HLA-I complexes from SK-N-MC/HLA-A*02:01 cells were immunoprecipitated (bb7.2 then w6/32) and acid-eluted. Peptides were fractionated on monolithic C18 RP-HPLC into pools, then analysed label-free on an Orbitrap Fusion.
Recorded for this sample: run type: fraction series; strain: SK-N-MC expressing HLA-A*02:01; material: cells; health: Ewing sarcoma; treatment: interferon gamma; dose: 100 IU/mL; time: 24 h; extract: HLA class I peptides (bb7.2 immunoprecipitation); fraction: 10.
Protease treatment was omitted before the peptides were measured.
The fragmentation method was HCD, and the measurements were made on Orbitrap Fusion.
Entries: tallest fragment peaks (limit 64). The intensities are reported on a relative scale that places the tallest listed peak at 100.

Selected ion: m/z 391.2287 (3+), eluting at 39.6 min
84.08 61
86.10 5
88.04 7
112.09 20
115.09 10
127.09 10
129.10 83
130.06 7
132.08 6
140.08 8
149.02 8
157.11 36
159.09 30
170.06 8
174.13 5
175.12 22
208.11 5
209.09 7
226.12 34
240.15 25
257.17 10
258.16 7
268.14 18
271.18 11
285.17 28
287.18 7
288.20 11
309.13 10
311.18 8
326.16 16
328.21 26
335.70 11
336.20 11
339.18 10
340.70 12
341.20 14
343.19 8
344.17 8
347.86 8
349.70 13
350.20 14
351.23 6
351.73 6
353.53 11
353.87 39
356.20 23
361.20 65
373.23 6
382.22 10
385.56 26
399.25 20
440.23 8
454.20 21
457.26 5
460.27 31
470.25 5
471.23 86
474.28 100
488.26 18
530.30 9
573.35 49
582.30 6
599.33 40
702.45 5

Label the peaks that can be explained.
474.28 y3 | 471.23 b4 | 84.08 immonium K-NH3 | 573.35 y4 | 599.33 b5 | 159.09 immonium W | 285.17 b2 | 328.21 a3 | 356.20 b3 | 454.20 b4-NH3 | 112.09 immonium R-NH3 | 268.14 b2-NH3 | 349.70 b6^2+ | 340.70 b6-H2O^2+ | 271.18 y2-NH3 | 288.20 y2 | 257.17 a2 | 339.18 b3-NH3 | 343.19 internal WR | 287.18 y4^2+ | 88.04 immonium D | 582.30 b5-NH3 | 351.23 y5^2+ | 457.26 y3-NH3 | 86.10 immonium L/I

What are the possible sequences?
RQADKVWRL
Estimated probability: 99%
Also possible: none found

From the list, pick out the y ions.
y2, y3, y4 and y5.